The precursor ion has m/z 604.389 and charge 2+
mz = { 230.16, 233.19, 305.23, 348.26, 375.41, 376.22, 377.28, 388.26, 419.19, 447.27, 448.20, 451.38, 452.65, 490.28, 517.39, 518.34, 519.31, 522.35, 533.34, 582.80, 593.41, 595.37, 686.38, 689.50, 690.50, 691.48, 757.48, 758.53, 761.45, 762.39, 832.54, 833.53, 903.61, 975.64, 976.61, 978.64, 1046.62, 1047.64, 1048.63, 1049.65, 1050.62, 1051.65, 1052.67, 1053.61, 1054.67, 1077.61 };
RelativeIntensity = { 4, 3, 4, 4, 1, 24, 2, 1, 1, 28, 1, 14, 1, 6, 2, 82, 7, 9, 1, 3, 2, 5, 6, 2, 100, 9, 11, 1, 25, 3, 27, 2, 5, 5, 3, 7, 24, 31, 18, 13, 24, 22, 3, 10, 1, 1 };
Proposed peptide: [TMTpro]-AAAPAAK[TMTpro]
Estimated probability: 99%
Chemical formula: C42[13C]14H96N10[15N]4O14
Calculated mass: 1206.7582 Da
Bond coverage: 6 of 6
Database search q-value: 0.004
Source protein: IP17216p (RpL23a, A1A6X4)
Residues: 41-47
Species: Drosophila melanogaster
Precursor neutral mass: 1206.763 Da
Order not shown by the fragments: none
Assignments:
y1 451.38
y2 522.35
y3 593.41
y4 690.50
y5 761.45
y6 832.54
b1 376.22
b2 447.27
b3 518.34
b5 686.38
b6 757.48
a1 348.26
a3 490.28
precursor-H2O^2 595.37
b1+i 377.28
b2+i 448.20
b3+i 519.31
y4+i 691.48
b6+i 758.53
y5+i 762.39
y6+i 833.53

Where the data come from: Material from Drosophila melanogaster was analysed. Streptavidin pull-down of biotinylated proteins from larval brains, on-bead LysC/trypsin digestion, TMTpro labelling, high-pH reversed-phase fractionation; nanoLC C18 on Orbitrap Fusion Lumos, data-dependent SPS-MS3 reporter quantitation. Recorded for this sample: material: larval brain; extract: streptavidin pull-down of biotinylated proteins. The protease used was trypsin. Instrument: Orbitrap Fusion Lumos; fragmentation: CID. The fragment scans are low resolution (about ±0.5 m/z).